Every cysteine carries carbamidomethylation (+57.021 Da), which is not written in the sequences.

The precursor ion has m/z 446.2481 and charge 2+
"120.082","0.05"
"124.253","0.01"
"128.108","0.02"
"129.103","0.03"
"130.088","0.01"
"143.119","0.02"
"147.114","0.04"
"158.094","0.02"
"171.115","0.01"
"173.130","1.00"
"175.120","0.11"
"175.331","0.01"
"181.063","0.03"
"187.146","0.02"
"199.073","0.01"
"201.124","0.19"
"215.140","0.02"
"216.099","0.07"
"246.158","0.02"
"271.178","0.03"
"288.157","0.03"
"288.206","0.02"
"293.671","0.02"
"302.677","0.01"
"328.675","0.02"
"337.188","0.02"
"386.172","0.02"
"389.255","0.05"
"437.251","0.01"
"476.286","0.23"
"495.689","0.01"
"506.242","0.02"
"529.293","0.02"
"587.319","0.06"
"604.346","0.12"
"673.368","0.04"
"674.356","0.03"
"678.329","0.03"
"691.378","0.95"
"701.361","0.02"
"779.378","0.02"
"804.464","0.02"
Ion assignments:
* 175.120 = y1 +R
* 288.206 = y2 +L
* 389.255 = y3 +T
* 476.286 = y4 +S
* 604.346 = y5 +Q
* 302.677 = y5^2
* 691.378 = y6 +S
* 804.464 = y7 +L
* 201.124 = b2 +SL
* 288.157 = b3 +S
* 158.094 = y1-NH3
* 271.178 = y2-NH3
* 587.319 = y5-NH3
* 293.671 = y5-H2O^2
* 673.368 = y6-H2O
* 674.356 = y6-NH3
* 337.188 = y6-H2O^2
* 173.130 = a2
* 437.251 = p-H2O^2
* 187.146 = TL-CO internal
* 215.140 = TL internal
* 216.099 = SQ internal
Peptide call: SLSQSTLR
Conf.: 0.99
Modified residues: none | Bonds covered: 7 of 7 | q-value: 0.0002 | Organism: Trichoplusia ni

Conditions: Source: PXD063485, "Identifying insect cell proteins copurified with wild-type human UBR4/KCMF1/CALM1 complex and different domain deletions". Origin (species): Trichoplusia ni. Conditions of this sample: strain: High Five cells; material: purified recombinant human UBR4/KCMF1/CALM1 complex with copurified insect proteins; extract: HisTrap affinity and size-exclusion purification. Digested with trypsin. Spectra were acquired by HCD fragmentation; the instrument was Orbitrap Exploris 480.